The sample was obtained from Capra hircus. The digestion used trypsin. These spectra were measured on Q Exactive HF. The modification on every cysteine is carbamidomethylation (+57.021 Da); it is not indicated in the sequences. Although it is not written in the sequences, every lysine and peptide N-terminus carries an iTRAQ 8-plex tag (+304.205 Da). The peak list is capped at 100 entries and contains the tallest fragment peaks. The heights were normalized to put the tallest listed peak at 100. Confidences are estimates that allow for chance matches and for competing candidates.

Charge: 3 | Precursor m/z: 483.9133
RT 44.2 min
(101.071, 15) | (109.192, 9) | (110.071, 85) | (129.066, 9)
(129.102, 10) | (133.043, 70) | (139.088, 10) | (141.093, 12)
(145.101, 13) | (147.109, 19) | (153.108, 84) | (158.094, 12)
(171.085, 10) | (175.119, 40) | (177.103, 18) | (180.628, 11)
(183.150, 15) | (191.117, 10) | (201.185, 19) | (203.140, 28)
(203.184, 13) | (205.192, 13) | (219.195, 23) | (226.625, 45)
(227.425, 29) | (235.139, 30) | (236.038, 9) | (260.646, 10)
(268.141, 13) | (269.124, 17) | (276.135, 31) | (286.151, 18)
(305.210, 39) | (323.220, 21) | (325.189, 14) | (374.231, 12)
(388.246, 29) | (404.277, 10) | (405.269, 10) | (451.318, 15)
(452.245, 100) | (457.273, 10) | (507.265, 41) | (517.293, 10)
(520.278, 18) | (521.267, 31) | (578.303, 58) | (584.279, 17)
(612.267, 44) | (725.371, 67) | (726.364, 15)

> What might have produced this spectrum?
M[Oxidation]CLFAGFQR
How sure: near certain

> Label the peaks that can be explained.
452.245 (b1), 133.043 (immonium C(cam)), 725.371 (b3), 578.303 (y5), 612.267 (b2), 507.265 (y4), 175.119 (y1), 305.210 (cleaved tag), 276.135 (internal FAG), 286.151 (y2-NH3), 584.279 (a2), 101.071 (immonium Q), 158.094 (y1-NH3)

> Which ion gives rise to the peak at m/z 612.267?
Peak m/z 612.267 -> b2: the first 2 residues (MC), charge 1+.

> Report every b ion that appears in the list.
b1, b2 and b3.